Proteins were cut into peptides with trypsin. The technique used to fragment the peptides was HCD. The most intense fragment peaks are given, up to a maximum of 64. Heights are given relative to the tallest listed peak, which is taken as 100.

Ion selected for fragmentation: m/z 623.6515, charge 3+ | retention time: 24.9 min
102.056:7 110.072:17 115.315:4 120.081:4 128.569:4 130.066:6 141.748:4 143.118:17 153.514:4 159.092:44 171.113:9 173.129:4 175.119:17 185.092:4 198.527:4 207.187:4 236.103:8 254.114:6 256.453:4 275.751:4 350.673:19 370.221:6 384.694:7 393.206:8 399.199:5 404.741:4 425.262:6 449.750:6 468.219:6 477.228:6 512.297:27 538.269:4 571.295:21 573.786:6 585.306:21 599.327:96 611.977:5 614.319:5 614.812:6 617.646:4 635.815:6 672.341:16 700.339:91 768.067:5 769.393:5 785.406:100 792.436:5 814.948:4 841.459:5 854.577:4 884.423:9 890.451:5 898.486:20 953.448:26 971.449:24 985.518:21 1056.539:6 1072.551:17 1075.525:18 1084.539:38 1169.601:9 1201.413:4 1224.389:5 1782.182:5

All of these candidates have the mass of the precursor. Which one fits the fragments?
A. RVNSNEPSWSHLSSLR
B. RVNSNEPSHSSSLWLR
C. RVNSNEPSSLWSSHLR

Candidate C: RVNSNEPSSLWSSHLR.

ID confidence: 99%
Assigned peaks: 102.06 -> Imm-E, 110.07 -> Imm-H, 159.09 -> Imm-W, 175.12 -> y1+, 185.09 -> int. PS, 350.67 -> b6++, 370.22 -> b3+, 384.69 -> y6-NH3++, 393.21 -> y6++, 399.20 -> b7++, 425.26 -> y3+, 449.75 -> y7++, 477.23 -> b9-H2O++, 512.30 -> y4+, 571.30 -> b5+, 585.31 -> y10++, 599.33 -> y5+, 617.65 -> p-H2O+++, 635.82 -> b11++, 672.34 -> a6+, 700.34 -> b6+, 785.41 -> y6+, 884.42 -> b8+, 898.49 -> y7+, 953.45 -> b9-H2O+, 971.45 -> b9+, 985.52 -> y8+, 1056.54 -> a10+, 1072.55 -> y9+, 1084.54 -> b10+, 1169.60 -> y10+